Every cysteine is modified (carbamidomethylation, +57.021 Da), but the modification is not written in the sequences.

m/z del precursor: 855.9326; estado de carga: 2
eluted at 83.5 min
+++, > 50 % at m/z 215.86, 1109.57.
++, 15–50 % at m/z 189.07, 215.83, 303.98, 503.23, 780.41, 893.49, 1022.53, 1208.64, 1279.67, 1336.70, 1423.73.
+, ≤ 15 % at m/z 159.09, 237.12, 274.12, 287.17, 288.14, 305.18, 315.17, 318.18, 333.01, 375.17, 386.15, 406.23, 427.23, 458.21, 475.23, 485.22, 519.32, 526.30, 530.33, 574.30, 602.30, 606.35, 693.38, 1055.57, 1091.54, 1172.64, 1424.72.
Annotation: 189.07: b(2); 287.17: y(3)-H2O; 288.14: b(3); 305.18: y(3); 315.17: int(VSGA); 375.17: b(4); 406.23: y(4); 475.23: a(6); 485.22: b(6)-H2O; 503.23: b(6); 519.32: y(5); 602.30: b(7); 606.35: y(6); 693.38: y(7); 780.41: y(8); 893.49: y(9); 1022.53: y(10); 1091.54: y(11)-H2O; 1109.57: y(11); 1208.64: y(12); 1279.67: y(13); 1336.70: y(14); 1423.73: y(15)
Assignment: GMVSGAVSEISSSLTGTK
Est. probability: 99%
Not ruled out: nothing close
Mods: none
Formula: C70H123N19O28S
Explained intensity: 63%
Bond coverage: 14 of 17
Protein match: Vacuolar proton pump subunit B (atp6v1b2, Q8QHA6)
Residues: 6-23
Species: Danio rerio
Order taken from the database: G1-M2, G16-K18

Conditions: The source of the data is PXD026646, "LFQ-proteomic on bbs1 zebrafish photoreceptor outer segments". The sample material stems from Danio rerio. The sample: material: photoreceptor outer segments (retina); genotype: bbs1 knockout; time: adult, 5 months; extract: sucrose gradient enriched outer segments. Enzyme: trypsin. Which instrument and fragmentation? Q Exactive HF and HCD.